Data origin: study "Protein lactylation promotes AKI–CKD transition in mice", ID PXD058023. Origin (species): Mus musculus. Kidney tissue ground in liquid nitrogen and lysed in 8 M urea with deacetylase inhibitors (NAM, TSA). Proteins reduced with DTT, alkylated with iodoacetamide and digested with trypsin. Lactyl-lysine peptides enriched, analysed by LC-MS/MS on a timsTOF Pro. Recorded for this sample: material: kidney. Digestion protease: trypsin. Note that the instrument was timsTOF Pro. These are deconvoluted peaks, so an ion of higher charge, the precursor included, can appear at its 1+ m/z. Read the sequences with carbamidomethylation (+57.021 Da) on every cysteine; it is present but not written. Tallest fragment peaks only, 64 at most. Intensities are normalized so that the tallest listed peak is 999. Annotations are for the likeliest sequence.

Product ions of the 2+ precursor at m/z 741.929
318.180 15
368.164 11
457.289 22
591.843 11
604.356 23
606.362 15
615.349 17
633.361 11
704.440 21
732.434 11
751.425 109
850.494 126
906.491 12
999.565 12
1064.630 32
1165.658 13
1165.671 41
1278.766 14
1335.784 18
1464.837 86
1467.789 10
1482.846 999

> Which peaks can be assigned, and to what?
1482.846: prec
850.494: y7
751.425: y6
1165.671: y9
1064.630: y8
604.356: y5
457.289: y4
704.440: a6
1335.784: y11
615.349: b5-H2O
318.180: b3
1278.766: y10
1165.658: b9-NH3
732.434: b6
633.361: b5
591.843: b9++

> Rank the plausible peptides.
FGLTK[hydroxyisobutyryl]VFFRPGK
Match confidence: 90%

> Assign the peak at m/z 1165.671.
The ion y9 accounts for m/z 1165.671: the last 9 residues (TKVFFRPGK), charge 1+.